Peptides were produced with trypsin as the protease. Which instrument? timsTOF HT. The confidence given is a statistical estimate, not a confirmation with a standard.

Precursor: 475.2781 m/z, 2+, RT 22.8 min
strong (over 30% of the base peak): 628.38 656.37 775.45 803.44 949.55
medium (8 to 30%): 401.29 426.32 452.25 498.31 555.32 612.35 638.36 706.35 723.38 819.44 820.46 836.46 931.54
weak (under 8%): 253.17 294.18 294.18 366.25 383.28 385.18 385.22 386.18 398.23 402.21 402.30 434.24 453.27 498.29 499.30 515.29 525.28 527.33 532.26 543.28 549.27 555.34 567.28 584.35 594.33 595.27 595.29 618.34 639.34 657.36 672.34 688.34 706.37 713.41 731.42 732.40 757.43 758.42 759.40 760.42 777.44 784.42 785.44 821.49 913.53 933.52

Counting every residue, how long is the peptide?
Peptide length = 8 residues.

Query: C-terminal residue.
K, lysine.

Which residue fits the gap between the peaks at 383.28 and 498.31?
Gap: 115.03 | Match: asparagine (N) with deamidation | Residue mass: 115.03

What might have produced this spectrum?
LLRN[+0.9840]GTFK - almost certain

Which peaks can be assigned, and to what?
294.18 -> y2, 366.25 -> b3-17, 383.28 -> b3, 385.22 -> int(LRN[+0.9840]), 434.24 -> y4-18, 452.25 -> y4, 498.31 -> b4, 527.33 -> a5, 549.27 -> y5-18, 555.32 -> b5, 567.28 -> y5, 628.38 -> a6, 638.36 -> b6-18, 639.34 -> b6-17, 656.37 -> b6, 706.35 -> y6-17, 723.38 -> y6, 775.45 -> a7, 785.44 -> b7-18, 803.44 -> b7, 819.44 -> y7-17, 836.46 -> y7, 949.55 -> prec

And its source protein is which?
T9SS C-terminal target domain-containing protein (D1631_16415, A0A3M7TIM7), residues 691 to 698 (not unique: other genes encoding it, 1).

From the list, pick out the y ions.
y2, y4, y5, y6 and y7.